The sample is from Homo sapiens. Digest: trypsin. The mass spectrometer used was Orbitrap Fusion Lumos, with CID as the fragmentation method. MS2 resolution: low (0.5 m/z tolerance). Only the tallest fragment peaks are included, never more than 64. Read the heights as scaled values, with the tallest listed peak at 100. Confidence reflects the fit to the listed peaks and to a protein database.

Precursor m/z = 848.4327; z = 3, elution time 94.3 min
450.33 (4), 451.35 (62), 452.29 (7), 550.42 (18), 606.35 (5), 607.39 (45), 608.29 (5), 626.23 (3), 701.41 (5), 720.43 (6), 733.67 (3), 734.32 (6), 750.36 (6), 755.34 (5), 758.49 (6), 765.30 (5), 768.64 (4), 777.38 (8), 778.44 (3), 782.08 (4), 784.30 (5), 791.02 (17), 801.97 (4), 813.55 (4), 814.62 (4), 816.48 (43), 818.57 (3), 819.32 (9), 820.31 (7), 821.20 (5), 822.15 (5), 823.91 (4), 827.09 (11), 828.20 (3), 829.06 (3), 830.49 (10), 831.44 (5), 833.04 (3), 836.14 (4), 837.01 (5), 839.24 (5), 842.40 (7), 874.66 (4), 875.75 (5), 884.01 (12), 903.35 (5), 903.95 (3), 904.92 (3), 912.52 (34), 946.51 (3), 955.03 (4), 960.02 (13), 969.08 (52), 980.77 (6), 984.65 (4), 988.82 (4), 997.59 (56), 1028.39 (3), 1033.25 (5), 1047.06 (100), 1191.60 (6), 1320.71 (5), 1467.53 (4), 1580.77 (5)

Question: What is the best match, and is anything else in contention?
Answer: {"[TMTpro]-TGYESGEYEM[Oxidation]LGEGLGVK[TMTpro]": "almost certain"}

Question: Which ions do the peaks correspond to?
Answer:
451.35 y1
452.29 y1 isotope
550.42 y2
607.39 y3
720.43 y4
734.32 b10^2
755.34 b4
758.49 y11^2
777.38 y5
778.44 y5 isotope
791.02 b11^2
819.32 b12^2
884.01 b13^2
903.35 b14-18^2
912.52 b14^2
946.51 y7-17
969.08 b15^2
997.59 b16^2
1028.39 b7
1047.06 b17^2
1191.60 b8
1320.71 b9
1467.53 b10
1580.77 b11

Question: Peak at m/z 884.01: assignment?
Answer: m/z 884.01 corresponds to b13^2, i.e. the first 13 residues (TGYESGEYEMLGE), charge 2+.

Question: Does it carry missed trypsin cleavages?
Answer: No missed cleavages.